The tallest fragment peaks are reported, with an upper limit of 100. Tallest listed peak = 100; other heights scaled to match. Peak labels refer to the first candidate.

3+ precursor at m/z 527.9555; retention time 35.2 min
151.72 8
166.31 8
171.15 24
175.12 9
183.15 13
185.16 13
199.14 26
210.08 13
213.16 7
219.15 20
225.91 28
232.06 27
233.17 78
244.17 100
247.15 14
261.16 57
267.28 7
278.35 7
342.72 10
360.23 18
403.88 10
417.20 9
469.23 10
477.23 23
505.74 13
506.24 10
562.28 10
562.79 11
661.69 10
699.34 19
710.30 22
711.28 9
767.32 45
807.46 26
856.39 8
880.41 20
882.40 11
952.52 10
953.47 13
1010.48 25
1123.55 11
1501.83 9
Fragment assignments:
* 171.15 = internal VV-CO
* 185.16 = internal VI-CO
* 199.14 = internal VV
* 213.16 = internal VI
* 219.15 = internal FV-CO
* 233.17 = a2
* 244.17 = y2
* 247.15 = internal FV
* 261.16 = b2
* 360.23 = b3
* 477.23 = y8++
* 505.74 = y9++
* 562.28 = y10++
* 562.79 = y10++ isotope
* 710.30 = internal PC(cam)SIHD
* 856.39 = y7
* 953.47 = y8
* 1010.48 = y9
* 1123.55 = y10
Call: LFVVIGPC(cam)SIHDPK, probability 0.50; else IFVVIGPC(cam)SIHDPK, probability 0.50
I/L variants: identical fragment masses.

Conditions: The protease here was trypsin. MS instrument: Q Exactive HF | fragmentation: HCD.